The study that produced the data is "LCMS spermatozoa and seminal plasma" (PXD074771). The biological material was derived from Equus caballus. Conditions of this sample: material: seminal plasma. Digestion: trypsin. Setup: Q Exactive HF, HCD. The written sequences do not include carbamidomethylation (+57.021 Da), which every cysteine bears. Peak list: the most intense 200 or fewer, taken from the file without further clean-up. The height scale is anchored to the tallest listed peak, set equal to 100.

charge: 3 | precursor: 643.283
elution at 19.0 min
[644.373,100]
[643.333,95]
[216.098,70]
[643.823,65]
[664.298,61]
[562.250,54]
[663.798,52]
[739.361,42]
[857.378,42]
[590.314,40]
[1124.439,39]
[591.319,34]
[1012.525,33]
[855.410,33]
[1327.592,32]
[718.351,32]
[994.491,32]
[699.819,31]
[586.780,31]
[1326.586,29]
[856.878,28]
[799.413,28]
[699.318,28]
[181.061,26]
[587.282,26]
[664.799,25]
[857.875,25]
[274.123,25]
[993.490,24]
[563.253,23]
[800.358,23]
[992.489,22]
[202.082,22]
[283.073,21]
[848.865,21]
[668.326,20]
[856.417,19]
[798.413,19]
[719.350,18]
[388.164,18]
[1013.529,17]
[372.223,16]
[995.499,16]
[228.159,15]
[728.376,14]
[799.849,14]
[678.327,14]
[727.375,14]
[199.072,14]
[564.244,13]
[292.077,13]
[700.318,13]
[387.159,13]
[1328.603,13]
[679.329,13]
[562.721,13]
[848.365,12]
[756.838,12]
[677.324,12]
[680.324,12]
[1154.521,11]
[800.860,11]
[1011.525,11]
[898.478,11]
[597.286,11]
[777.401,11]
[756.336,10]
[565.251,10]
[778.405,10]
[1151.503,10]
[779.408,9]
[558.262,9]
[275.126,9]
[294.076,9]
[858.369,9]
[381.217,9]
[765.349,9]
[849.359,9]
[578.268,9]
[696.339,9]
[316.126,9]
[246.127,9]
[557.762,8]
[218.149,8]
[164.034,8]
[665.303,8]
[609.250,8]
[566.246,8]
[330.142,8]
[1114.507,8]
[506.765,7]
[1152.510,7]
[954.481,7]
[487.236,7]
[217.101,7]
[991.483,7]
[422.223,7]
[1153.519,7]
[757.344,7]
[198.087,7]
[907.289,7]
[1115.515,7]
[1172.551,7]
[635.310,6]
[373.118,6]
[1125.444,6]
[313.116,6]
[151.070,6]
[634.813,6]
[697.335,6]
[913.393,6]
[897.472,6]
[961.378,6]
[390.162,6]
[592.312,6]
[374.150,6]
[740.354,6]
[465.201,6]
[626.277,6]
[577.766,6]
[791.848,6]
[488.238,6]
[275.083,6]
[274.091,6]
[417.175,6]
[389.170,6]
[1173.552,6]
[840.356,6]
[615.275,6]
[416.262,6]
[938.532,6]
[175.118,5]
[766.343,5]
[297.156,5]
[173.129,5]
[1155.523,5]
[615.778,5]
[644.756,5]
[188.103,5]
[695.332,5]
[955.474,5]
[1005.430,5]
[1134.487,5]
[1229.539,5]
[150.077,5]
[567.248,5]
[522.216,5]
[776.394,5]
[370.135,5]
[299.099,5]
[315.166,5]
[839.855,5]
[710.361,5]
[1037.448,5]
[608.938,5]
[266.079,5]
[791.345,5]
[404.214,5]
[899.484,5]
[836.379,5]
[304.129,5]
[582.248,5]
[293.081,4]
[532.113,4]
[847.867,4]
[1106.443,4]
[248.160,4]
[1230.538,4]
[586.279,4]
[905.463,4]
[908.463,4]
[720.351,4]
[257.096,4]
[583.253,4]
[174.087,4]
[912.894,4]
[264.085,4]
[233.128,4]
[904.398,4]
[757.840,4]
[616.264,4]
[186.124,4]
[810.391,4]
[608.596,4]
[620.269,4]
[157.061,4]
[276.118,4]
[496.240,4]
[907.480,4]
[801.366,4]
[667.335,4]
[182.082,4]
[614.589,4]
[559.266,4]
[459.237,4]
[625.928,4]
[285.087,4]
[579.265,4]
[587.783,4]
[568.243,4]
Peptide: SQNSNAPDCVHRPPEGY (high)
PTMs: only the fixed ones
Chemical formula: C79H118N26O29S
Calculated mass: 1926.8279 Da
Protein: Lactotransferrin (LTF, O77811)
Protein positions: 423-439
Taxon: Equus caballus
Peptide ends: one end was not made by the enzyme
Order not fixed by the main ion series: S1-Q2, N5-A6, P14-G16
What each peak is: 182.082 y1, 188.103 a2, 198.087 b2-H2O, 199.072 b2-NH3, 216.098 b2, 217.101 b2 13C, 313.116 b3-NH3, 316.126 internal NSN, 330.142 b3, 373.118 internal PDC, 417.175 b4, 465.201 y4, 557.762 y9^2, 558.262 y9^2 13C, 562.250 y5, 563.253 y5 13C, 609.250 internal PDCVH, 615.275 y10^2, 615.778 y10^2 13C, 663.798 y11^2, 664.298 y11^2 13C, 664.799 y11^2 13C2, 665.303 y11^2 13C3, 699.318 b7, 700.318 b7 13C, 718.351 y6, 719.350 y6 13C, 720.351 y6 13C2, 756.336 y13^2, 756.838 y13^2 13C, 757.344 y13^2 13C2, 757.840 y13^2 13C3, 765.349 internal PDCVHR, 791.345 y14-NH3^2, 791.848 y14-NH3^2 13C, 799.849 y14^2, 836.379 b15-H2O^2, 847.867 y15-H2O^2, 848.365 y15-NH3^2, 848.865 y15-NH3^2 13C, 855.410 y7, 856.417 y7 13C, 856.878 y15^2, 857.378 y15^2 13C, 857.875 y15^2 13C2, 858.369 y15^2 13C3, 954.481 y8, 1114.507 y9, 1115.515 y9 13C, 1229.539 y10, 1230.538 y10 13C, 1326.586 y11, 1327.592 y11 13C, 1328.603 y11 13C2